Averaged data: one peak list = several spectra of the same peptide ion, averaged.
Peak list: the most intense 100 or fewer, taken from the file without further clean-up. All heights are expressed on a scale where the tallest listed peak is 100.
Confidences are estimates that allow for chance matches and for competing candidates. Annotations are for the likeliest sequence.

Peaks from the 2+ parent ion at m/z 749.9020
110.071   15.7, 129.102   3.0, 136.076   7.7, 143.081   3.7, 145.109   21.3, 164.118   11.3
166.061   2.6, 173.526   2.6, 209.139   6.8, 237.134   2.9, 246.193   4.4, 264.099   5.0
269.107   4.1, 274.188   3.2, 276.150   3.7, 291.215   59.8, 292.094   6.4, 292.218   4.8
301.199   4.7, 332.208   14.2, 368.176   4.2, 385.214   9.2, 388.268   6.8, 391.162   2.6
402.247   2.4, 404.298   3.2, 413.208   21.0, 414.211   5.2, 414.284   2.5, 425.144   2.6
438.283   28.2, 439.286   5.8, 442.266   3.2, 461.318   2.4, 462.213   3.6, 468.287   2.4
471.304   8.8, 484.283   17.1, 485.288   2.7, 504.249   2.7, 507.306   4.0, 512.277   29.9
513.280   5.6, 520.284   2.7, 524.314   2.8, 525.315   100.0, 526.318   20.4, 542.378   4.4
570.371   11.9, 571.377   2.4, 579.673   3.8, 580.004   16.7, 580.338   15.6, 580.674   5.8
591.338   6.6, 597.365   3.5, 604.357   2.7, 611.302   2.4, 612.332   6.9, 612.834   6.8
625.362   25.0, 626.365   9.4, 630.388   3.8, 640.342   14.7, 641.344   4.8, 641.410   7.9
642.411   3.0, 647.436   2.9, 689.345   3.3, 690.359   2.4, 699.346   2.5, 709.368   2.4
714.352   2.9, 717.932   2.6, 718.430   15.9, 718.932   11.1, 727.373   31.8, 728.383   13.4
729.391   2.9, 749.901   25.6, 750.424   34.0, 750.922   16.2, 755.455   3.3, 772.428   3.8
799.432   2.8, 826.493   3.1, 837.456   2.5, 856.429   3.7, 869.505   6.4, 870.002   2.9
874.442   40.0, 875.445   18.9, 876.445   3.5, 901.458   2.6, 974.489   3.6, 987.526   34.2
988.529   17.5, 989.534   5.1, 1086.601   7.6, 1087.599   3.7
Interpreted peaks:
291.215	y1
438.283	y2
525.315	y3
640.342	y4
727.373	y5
874.442	y6
987.526	y7
1086.601	y8
612.332	y9++
276.150	b1
413.208	b2
512.277	b3
625.362	b4
772.428	b5
974.489	b7
274.188	y1-NH3
507.306	y3-H2O
709.368	y5-H2O
856.429	y6-H2O
385.214	a2
484.283	a3
597.365	a4
749.901	precursor++
209.139	int(HV-CO)
237.134	int(HV)
110.071	imm(H)
145.109	intact tag
292.218	y1 iso1
414.211	b2 iso1
439.286	y2 iso1
485.288	a3 iso1
513.280	b3 iso1
526.318	y3 iso1
612.834	y9++ iso1
626.365	b4 iso1
641.344	y4 iso1
728.383	y5 iso1
729.391	y5 iso2
875.445	y6 iso1
876.445	y6 iso2
988.529	y7 iso1
989.534	y7 iso2
1087.599	y8 iso1
Leading candidate: [iTRAQ4plex]-MHVLFSDSFK[iTRAQ4plex]
Match confidence: 99%
Competing matches: none in contention
Modified residues: an iTRAQ 4-plex tag on the N-terminus and an iTRAQ 4-plex tag on K10; Cleavages seen: 9 of 9; Order taken from the database: none

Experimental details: The sample under study is from Plasmodium falciparum. The spectra were recorded with HCD fragmentation.